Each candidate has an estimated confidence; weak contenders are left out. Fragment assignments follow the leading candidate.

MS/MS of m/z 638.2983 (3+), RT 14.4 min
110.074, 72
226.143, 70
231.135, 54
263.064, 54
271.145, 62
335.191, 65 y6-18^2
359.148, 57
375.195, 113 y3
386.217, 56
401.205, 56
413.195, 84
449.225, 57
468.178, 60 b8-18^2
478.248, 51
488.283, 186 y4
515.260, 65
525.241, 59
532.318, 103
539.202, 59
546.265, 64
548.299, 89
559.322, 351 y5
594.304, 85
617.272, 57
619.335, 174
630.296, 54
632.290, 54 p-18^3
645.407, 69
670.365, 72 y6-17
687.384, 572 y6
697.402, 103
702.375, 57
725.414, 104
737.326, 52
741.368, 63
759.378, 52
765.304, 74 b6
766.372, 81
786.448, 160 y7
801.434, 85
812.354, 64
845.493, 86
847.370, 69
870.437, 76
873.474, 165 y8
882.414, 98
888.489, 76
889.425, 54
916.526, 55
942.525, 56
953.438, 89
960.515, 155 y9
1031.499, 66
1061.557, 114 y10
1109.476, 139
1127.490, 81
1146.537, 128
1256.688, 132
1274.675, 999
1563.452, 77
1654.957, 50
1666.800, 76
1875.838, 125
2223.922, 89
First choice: DM[Oxidation]KDQMSTSSVQALAER
Conf.: 0.65
Runners-up: DMKDQM[Oxidation]STSSVQALAER [0.35]
These differ only in where the modification sits.
Protein: Syntaxin-6 (STX6, O43752); Position in protein: 101-117; Protein's organism: Homo sapiens; Measured neutral mass: 1911.873 Da

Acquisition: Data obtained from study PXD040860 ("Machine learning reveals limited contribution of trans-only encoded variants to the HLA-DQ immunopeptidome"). The sample derives from Homo sapiens. Sample details: run type: fraction series; strain: IHW09052; material: HLA-homozygous B lymphoblastoid cells; medium: RPMI with 15% fetal bovine serum and sodium pyruvate; extract: HLA-DQ-bound peptides (SPVL3 antibody affinity eluate); fraction: RP-HPLC fraction 19. No protease was added before measurement. The peptides were measured on TripleTOF 5600.